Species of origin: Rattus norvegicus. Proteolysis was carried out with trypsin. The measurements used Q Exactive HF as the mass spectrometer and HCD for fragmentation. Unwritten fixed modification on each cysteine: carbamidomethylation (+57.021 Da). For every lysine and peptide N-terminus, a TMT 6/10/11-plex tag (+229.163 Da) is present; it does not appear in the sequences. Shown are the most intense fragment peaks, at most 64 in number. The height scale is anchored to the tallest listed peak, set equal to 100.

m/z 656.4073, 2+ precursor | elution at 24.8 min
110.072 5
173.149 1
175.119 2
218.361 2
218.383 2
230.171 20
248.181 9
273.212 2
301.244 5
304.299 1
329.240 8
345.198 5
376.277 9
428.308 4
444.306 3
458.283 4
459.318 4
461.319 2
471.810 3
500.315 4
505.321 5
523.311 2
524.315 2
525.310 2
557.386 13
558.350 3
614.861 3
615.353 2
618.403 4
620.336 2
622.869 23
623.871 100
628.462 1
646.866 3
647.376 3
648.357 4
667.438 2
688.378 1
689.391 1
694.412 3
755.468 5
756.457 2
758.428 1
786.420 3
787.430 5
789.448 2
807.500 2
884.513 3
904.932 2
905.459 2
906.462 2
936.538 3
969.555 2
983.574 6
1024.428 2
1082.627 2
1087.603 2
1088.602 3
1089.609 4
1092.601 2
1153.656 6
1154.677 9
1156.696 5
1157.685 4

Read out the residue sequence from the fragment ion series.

The 2+ precursor at m/z 656.4073 corresponds to a neutral mass of 1310.800 Da.

y ions, from the C-terminus, starting at water plus a proton (19.018):
y1 376.277: +357.259 = K(+229.16)
y2 505.321: +129.044 = E
y3 618.403: +113.082 = L/I
y4 755.468: +137.065 = H
y5 884.513: +129.045 = E
y6 983.574: +99.061 = V
Interval from the last y ion to the full peptide (MH+): 328.23 = V with the terminal +229.16

Here is the b series, read from the N-terminus and starting from a proton (1.007):
b1 329.240: +328.233 = V with the terminal +229.16
b2 428.308: +99.068 = V
b4 694.412: +266.104 = perhaps E + H (order unknown)
b5 807.500: +113.088 = L/I
b6 936.538: +129.038 = E
Step from the last b ion to MH+ less water: 357.26 = K(+229.16)

Spectrum assigned to VVEHLEK (calc. 1310.796 Da). The steps do not tell L from I, so the letters chosen there are not shown by the ladders.

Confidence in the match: firm
Labelled peaks: 110.072: immonium H | 230.171: tag ion | 301.244: a1 | 329.240: b1 | 376.277: y1 | 428.308: b2 | 505.321: y2 | 618.403: y3 | 694.412: b4 | 755.468: y4 | 807.500: b5 | 884.513: y5 | 936.538: b6 | 983.574: y6